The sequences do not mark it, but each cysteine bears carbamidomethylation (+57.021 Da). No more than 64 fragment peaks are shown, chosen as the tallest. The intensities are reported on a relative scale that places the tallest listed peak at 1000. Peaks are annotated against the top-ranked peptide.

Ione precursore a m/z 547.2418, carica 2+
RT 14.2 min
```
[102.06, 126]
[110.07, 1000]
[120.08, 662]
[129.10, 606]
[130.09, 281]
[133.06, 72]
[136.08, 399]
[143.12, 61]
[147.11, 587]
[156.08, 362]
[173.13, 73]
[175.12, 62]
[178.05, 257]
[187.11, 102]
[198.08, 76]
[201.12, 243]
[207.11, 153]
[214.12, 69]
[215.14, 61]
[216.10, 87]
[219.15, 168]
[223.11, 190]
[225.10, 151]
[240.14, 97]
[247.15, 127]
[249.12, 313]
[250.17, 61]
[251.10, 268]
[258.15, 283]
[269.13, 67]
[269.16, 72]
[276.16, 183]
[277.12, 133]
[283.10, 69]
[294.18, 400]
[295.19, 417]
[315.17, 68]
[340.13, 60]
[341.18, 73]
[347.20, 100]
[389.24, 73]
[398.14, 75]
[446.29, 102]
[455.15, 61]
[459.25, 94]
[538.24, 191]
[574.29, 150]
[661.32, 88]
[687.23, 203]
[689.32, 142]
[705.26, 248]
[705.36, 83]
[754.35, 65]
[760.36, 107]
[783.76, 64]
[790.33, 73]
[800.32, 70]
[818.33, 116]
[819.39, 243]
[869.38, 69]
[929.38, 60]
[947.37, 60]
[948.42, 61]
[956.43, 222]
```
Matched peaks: 147.11 is y1 +K, 276.16 is y2 +E, 389.24 is y3 +I, 869.38 is y7, 956.43 is y8 +S, 225.10 is b2 +HS, 340.13 is b3 +D, 455.15 is b4 +D, 705.26 is b6 +SY, 818.33 is b7 +I, 947.37 is b8 +E, 129.10 is y1-H2O, 130.09 is y1-NH3, 258.15 is y2-H2O, 687.23 is b6-H2O, 800.32 is b7-H2O, 538.24 is precursor-H2O^2+, 102.06 is E immonium, 110.07 is H immonium, 136.08 is Y immonium
Suggested sequence: HSDDSYIEK
Match confidence: very strong, 99%
Mods: none
Elemental formula: C46H68N12O19
Precursor mass error: -3.0 ppm
Matched intensity: 44%
Backbone bonds with an ion: 7 of 8
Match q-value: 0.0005
Measured neutral mass: 1092.469 Da
Cleavage: one end was not made by the enzyme
Stretches of unproven order: S5-Y6

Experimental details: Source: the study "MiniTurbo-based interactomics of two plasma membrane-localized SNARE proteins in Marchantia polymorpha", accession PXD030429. In terms of species, the sample is from Marchantia polymorpha. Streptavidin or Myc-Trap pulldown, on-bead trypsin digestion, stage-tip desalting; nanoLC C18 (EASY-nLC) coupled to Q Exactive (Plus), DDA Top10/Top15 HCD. Proteins were subjected to digestion with trypsin. Spectra from Q Exactive, fragmentation method HCD.